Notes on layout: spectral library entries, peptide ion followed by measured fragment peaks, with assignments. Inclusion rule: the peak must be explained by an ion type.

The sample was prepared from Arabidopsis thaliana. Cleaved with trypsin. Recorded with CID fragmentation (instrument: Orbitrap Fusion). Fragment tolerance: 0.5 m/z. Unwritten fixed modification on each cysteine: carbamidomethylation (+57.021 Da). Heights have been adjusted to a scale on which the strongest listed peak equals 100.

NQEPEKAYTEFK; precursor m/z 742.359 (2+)
294.12/19 <y2>
372.06/15 <b3>
621.42/13 <y10^2+>
685.48/27 <y11^2+>
733.85/98 <precursor-18^2+>
758.39/10 <y6>
886.48/10 <y7>
1112.65/100 <y9>
1113.50/20 <y9 M+1>
1190.56/33 <b10>
ID confidence: almost certain